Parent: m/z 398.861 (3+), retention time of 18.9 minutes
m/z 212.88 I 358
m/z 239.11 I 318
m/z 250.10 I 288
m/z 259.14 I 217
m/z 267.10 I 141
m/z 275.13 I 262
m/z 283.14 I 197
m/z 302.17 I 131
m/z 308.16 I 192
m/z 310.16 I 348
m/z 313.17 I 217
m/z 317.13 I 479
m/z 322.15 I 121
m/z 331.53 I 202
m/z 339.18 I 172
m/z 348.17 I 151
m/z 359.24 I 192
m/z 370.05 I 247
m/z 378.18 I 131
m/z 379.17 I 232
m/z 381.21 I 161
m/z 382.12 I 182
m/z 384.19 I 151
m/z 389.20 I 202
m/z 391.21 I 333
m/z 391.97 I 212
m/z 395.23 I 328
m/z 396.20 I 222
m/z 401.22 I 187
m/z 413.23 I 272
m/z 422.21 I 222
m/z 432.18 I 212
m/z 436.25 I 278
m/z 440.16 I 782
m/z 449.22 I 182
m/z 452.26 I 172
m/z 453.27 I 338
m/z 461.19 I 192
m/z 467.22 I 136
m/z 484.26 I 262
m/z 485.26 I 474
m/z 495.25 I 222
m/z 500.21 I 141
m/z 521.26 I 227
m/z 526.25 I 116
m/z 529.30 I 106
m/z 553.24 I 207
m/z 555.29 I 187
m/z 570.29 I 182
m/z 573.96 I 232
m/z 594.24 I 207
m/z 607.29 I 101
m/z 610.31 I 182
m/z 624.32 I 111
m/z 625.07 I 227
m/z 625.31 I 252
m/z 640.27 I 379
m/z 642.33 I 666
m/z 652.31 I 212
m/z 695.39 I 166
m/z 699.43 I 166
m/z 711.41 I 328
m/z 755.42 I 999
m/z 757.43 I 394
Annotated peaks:
y3 413.23
y4 484.26
y5 555.29
y6 642.33
y7 755.42
b3 440.16
b4 553.24
b5 640.27
y2-NH3 259.14
y3-NH3 396.20
y6-H2O 624.32
y6-NH3 625.31
EHLS internal 467.22
Peptide call: [Acetyl]-MEHLSAAHTR [99%]
PTMs: acetylation on the N-terminus | Molecular formula: C49H79N17O16S | Bond coverage: 5 of 9 | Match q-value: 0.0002 | Observed mass: 1193.561 Da

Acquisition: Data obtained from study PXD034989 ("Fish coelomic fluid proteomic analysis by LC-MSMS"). Proteolysis: trypsin. MS instrument: timsTOF Pro.